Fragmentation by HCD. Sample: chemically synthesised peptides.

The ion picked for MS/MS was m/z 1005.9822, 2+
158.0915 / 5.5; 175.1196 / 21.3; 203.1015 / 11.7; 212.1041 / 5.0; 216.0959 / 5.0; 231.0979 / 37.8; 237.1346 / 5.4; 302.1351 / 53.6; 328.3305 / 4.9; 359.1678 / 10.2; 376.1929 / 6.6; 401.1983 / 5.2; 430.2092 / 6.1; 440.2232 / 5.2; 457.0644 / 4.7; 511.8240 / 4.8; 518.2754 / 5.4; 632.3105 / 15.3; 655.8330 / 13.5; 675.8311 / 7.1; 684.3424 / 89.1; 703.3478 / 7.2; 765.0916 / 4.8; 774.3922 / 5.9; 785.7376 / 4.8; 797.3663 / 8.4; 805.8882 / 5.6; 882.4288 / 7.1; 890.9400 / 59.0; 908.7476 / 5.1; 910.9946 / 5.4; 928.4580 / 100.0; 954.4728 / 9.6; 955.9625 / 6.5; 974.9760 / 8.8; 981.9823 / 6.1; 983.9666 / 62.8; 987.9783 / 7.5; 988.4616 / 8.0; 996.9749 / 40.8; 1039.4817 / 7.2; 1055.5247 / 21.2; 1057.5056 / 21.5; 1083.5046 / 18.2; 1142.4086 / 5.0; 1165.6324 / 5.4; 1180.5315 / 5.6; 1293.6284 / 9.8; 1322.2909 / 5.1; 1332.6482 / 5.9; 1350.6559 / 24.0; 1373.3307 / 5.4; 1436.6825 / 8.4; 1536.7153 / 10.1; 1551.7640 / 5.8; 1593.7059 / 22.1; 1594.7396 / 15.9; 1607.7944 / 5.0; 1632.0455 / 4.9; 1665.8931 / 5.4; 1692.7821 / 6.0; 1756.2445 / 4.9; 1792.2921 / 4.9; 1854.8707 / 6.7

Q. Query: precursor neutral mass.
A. The expression (m/z − 1.00728) × 2 evaluates to 2009.950 Da.

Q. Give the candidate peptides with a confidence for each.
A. TEAVGGEGPREPGAAGGAAGGSR
Estimated probability: 99%

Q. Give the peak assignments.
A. y1-17 = 158.0915 | y1 = 175.1196 | a2 = 203.1015 | b2 = 231.0979 | b3 = 302.1351 | y4-17 = 359.1678 | y4 = 376.1929 | b4 = 401.1983 | y5-17 = 430.2092 | int. EGPR = 440.2232 | y6 = 518.2754 | y8 = 632.3105 | y15^2 = 655.8330 | y16-17^2 = 675.8311 | y16^2 = 684.3424 | y9 = 703.3478 | y10 = 774.3922 | y19-17^2 = 797.3663 | y19^2 = 805.8882 | y21-17^2 = 882.4288 | y21^2 = 890.9400 | y12 = 928.4580 | b10 = 954.4728 | parent-18^2 = 996.9749 | y13-18 = 1039.4817 | y13 = 1057.5056 | b11 = 1083.5046 | y15-17 = 1293.6284 | y16-17 = 1350.6559 | b16 = 1436.6825 | y18-17 = 1536.7153 | b20 = 1692.7821

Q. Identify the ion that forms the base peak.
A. What appears at m/z 928.4580 is y12, namely the last 12 residues (PGAAGGAAGGSR), charge 1+.

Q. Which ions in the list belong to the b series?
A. b2, b3, b4, b10, b11, b16 and b20.

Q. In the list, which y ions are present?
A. y1, y4, y6, y8, y9, y10, y12, y13, y15, y16, y19 and y21.

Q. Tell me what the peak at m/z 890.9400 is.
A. The peak at m/z 890.9400 is assigned to y21^2, which represents the last 21 residues (AVGGEGPREPGAAGGAAGGSR), charge 2+.